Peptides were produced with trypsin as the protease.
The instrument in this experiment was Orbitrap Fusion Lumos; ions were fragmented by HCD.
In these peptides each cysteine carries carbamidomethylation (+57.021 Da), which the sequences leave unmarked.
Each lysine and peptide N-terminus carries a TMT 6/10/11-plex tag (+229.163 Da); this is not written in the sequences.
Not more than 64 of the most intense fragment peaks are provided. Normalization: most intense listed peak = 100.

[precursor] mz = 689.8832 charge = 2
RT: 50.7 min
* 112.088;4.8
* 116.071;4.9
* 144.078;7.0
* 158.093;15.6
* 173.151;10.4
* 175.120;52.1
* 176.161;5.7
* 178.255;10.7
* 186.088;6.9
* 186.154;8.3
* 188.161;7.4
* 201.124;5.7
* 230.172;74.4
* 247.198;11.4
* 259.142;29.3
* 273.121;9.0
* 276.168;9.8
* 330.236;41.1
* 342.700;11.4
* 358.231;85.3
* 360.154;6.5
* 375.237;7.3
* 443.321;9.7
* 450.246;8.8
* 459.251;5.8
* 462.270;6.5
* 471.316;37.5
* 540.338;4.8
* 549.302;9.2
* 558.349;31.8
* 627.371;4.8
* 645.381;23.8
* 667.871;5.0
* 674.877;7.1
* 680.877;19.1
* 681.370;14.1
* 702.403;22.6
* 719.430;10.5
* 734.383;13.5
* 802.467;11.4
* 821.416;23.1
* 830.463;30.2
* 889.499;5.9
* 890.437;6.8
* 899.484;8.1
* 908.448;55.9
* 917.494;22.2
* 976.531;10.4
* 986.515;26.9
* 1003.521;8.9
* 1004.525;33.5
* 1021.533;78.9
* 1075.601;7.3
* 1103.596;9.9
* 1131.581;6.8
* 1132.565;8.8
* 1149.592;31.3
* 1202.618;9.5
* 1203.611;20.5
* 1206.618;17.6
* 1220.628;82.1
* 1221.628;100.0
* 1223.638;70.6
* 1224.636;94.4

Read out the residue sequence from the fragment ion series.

Precursor m/z 689.8832, charge 2+, neutral mass 1377.752 Da.

y ladder (C-terminus first), start = water + proton (19.018):
y1 175.120: +156.102 = R
y2 276.168: +101.048 = T
y3 375.237: +99.069 = V
y4 462.270: +87.033 = S
y5 549.302: +87.032 = S
y7 734.383: +185.081 = possibly A + N, or G + Q
y8 821.416: +87.033 = S
y9 908.448: +87.032 = S
y10 1021.533: +113.085 = L/I
How far from the last y ion to MH+? 357.23 = Q with the terminal +229.16

b series, N-terminal residue first, counted from a proton (1.007):
b1 358.231: +357.224 = Q with the terminal +229.16
b2 471.316: +113.085 = L/I
b3 558.349: +87.033 = S
b4 645.381: +87.032 = S
b5 702.403: +57.022 = G
b6 830.463: +128.060 = Q
b7 917.494: +87.031 = S
b8 1004.525: +87.031 = S
b9 1103.596: +99.071 = V
Remaining mass between the last b ion and MH+ - H2O: 257.15 = possibly R + T

The matched peptide reads QLSSGQSSVTR and has a calculated mass of 1377.741 Da. The ladders do not distinguish L from I.

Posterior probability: 99%
Assigned peaks: 112.09 [imm. R-NH3], 158.09 [y1-NH3], 175.12 [y1], 186.09 [int GQ], 201.12 [int LS], 230.17 [whole tag], 259.14 [y2-NH3], 273.12 [int SGQ], 276.17 [y2], 330.24 [a1], 358.23 [b1], 360.15 [int SSGQ], 375.24 [y3], 443.32 [a2], 462.27 [y4], 471.32 [b2], 540.34 [b3-H2O], 549.30 [y5], 558.35 [b3], 627.37 [b4-H2O], 645.38 [b4], 680.88 [p-H2O++], 681.37 [p-NH3++], 702.40 [b5], 734.38 [y7], 802.47 [a6], 821.42 [y8], 830.46 [b6], 889.50 [a7], 890.44 [y9-H2O], 899.48 [b7-H2O], 908.45 [y9], 917.49 [b7], 976.53 [a8], 986.52 [b8-H2O], 1003.52 [y10-H2O], 1004.53 [b8], 1021.53 [y10], 1075.60 [a9], 1103.60 [b9]